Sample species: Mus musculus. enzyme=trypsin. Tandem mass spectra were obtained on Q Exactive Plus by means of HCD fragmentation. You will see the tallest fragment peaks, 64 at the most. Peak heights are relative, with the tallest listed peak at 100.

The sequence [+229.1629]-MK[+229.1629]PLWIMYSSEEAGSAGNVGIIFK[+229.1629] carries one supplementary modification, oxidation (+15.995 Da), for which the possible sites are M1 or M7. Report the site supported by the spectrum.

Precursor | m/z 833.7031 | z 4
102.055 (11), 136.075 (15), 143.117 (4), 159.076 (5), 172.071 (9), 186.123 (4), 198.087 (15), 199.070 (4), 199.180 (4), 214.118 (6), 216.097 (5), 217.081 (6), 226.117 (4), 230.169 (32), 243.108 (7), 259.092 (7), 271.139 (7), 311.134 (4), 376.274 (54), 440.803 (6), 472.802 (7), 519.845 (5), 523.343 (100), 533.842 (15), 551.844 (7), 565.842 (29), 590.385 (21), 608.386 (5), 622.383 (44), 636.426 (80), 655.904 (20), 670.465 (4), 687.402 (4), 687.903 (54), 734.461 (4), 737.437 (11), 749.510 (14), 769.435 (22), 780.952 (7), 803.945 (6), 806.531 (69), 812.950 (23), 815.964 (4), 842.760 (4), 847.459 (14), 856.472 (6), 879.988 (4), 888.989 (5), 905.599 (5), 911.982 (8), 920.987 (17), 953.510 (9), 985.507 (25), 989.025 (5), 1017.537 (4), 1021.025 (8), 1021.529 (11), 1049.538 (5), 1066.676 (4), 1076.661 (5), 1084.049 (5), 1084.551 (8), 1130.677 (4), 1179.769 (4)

Site assignment: M1 ([+229.1629]-M[+15.9949]K[+229.1629]PLWIMYSSEEAGSAGNVGIIFK[+229.1629]). M1, not M7, is consistent with b4^2 at 472.802, b6^2 at 622.383 and b2 at 734.461.

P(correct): 99%
Marked peaks: 376.274 -> y1 +K[+229.1629], 523.343 -> y2 +F, 636.426 -> y3 +I, 749.510 -> y4 +I, 806.531 -> y5 +G, 905.599 -> y6 +V, 1076.661 -> y8 +GN, 734.461 -> b2 +[+229.1629]-M[+15.9949]K[+229.1629], 472.802 -> b4^2 +PL, 1130.677 -> b5 +W, 565.842 -> b5^2, 622.383 -> b6^2 +I, 687.903 -> b7^2 +M, 769.435 -> b8^2 +Y, 812.950 -> b9^2 +S, 856.472 -> b10^2 +S, 920.987 -> b11^2 +E, 985.507 -> b12^2 +E, 1021.025 -> b13^2 +A, 1049.538 -> b14^2 +G, 670.465 -> b2-CH4SO, 1066.676 -> b5-CH4SO, 1179.769 -> b6-CH4SO, 803.945 -> b9-H2O^2, 847.459 -> b10-H2O^2, 911.982 -> b11-H2O^2, 1084.049 -> b15-H2O^2, 159.076 -> internal-SA, 172.071 -> internal-GN, 186.123 -> internal-NV-CO, 198.087 -> internal-AGS-H2O, 199.070 -> internal-SE-H2O, 214.118 -> internal-NV, 216.097 -> internal-AGS, 217.081 -> internal-SE, 243.108 -> internal-AGN, 259.092 -> internal-EE, 271.139 -> internal-GNV, 102.055 -> immonium E, 136.075 -> immonium Y, 230.169 -> tag ion, 1021.529 -> b13^2 isotope, 1084.551 -> b15-H2O^2 isotope